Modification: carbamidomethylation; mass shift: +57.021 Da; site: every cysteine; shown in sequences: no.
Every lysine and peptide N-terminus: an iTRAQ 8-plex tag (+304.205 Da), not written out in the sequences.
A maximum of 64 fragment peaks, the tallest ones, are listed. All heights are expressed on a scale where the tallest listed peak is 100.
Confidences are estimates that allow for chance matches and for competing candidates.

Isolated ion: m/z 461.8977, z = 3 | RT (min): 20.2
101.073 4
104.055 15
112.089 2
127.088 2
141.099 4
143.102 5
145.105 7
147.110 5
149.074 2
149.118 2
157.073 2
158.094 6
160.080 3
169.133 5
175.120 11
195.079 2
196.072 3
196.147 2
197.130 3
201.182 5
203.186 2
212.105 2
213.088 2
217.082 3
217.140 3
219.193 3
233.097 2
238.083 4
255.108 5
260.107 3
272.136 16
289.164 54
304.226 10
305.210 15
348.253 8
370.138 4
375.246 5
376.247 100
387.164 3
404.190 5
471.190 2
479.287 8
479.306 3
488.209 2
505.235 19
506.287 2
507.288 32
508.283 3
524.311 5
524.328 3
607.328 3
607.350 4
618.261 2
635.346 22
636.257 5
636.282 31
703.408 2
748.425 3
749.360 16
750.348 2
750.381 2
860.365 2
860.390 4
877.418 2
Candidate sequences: {"AMQLMTDNR": "very strong"}
Modifications: only the fixed ones
Theoretical neutral mass: 1382.6953 Da
Precursor mass error: -17.3 ppm
Explained intensity: 75%
Bonds covered: 8 of 8
Source protein: CBS domain-containing protein (Ahy_B07g087366, A0A444YBV0)
Protein positions: 153-161
Species: Arachis hypogaea
Residues whose order the peaks leave open: none
Interpreted peaks: 175.120 is y1 +R, 289.164 is y2 +N, 404.190 is y3 +D, 505.235 is y4 +T, 636.282 is y5 +M, 749.360 is y6 +L, 877.418 is y7 +Q, 376.247 is b1 +A, 507.288 is b2 +M, 635.346 is b3 +Q, 748.425 is b4 +L, 158.094 is y1-NH3, 272.136 is y2-NH3, 387.164 is y3-NH3, 488.209 is y4-NH3, 618.261 is y5-H2O, 860.390 is y7-NH3, 348.253 is a1, 479.287 is a2, 607.350 is a3, 217.082 is int TD, 233.097 is int MT, 260.107 is int MQ, 104.055 is immonium M, 305.210 is cleaved tag

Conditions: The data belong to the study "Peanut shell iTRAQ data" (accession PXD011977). Organism of origin: Arachis hypogaea. Recorded for this sample: run type: fraction series; material: shell; extract: high-pH reversed-phase peptide fraction; itraq channels: mixed treatment conditions. Cleavage enzyme: trypsin. Note that the instrument was TripleTOF 5600.